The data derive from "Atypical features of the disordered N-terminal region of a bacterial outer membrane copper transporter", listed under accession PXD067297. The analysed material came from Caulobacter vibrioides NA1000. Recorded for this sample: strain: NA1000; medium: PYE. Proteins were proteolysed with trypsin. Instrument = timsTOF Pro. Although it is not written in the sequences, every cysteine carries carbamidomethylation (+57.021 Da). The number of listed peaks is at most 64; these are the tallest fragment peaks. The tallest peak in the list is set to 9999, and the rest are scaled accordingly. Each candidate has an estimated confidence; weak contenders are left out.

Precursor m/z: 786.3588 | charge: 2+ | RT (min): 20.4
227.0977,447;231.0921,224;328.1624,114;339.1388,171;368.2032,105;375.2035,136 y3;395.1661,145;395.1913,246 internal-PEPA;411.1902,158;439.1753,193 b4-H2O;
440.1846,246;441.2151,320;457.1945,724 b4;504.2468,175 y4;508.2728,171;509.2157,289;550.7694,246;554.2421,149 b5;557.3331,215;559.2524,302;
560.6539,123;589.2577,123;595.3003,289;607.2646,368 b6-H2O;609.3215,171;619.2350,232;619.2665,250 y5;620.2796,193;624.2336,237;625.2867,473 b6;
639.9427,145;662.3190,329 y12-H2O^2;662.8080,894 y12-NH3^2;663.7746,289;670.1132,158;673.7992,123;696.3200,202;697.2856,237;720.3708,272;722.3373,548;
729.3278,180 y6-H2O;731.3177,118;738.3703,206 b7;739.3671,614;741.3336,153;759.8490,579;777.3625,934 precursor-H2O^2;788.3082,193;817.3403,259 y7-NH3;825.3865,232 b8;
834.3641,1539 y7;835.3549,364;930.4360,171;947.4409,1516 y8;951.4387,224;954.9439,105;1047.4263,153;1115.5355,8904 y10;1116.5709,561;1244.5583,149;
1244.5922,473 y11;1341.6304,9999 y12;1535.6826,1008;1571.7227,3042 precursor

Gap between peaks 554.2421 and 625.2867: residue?
The spacing of 71.0446 matches alanine (A), whose residue mass is 71.0371.

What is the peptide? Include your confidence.
1. ETPEPALSQDEEAR	very strong

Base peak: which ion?
Identity of m/z 1341.6304: y12 - the last 12 residues (PEPALSQDEEAR), charge 1+.